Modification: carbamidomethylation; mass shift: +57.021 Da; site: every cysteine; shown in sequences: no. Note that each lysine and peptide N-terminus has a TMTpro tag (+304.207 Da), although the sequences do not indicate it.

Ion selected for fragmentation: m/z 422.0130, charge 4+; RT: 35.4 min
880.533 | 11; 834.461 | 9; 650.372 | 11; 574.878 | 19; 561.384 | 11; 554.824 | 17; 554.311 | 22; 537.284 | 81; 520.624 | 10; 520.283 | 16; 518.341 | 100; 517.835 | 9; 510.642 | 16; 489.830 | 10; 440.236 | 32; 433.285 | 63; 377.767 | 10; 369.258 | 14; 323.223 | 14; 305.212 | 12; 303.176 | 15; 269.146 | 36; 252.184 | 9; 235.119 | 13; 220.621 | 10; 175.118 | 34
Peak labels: 175.118 [y1 +R]; 303.176 [y2 +Q]; 440.236 [y3 +H]; 220.621 [y3++]; 537.284 [y4 +P]; 269.146 [y4++]; 650.372 [y5 +L]; 369.258 [b1++ +K]; 433.285 [b2++ +Q]; 489.830 [b3++ +L]; 518.341 [b4++ +G]; 574.878 [b5++ +L]; 235.119 [internal-PH]; 305.212 [whole tag]
Best match: KQLGLPHQR
Confidence: 99%
Not ruled out: none
Elemental formula: C63[13C]14H131N19[15N]4O18
Calculated mass: 1684.0394 Da
Precursor error: -9.8 ppm
Intensity explained: 74%
Bond coverage: 8 of 8
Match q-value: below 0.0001
Protein: Probable ATP-dependent RNA helicase DDX27 (DDX27, Q96GQ7)
Organism: Homo sapiens
Residues whose order the peaks leave open: none

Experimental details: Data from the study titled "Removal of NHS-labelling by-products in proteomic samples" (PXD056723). The study's record names Homo sapiens and Bos taurus. Conditions of this sample: strain: Expi293; material: cell line tryptic peptides; treatment: Tris quench. Digestion was done with trypsin. Recorded with HCD fragmentation (instrument: Orbitrap Ascend).